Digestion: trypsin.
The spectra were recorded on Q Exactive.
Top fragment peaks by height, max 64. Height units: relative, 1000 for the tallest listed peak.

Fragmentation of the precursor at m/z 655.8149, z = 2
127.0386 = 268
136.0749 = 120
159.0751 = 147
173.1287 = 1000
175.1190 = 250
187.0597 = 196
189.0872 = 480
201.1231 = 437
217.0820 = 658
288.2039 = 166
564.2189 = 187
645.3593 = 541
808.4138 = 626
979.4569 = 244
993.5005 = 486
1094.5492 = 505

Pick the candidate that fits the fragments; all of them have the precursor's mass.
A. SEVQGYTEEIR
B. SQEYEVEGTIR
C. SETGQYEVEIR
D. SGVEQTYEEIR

C - SETGQYEVEIR. Match counts for b and y ions: 4 for A, 2 for B, 7 for C and 2 for D.

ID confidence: very high
Fragment assignments: 217.0820 (b2+), 808.4138 (y6+), 645.3593 (y5+), 1094.5492 (y9+), 993.5005 (y8+), 189.0872 (a2+), 175.1190 (y1+), 288.2039 (y2+), 159.0751 (int TG), 136.0749 (Imm-Y)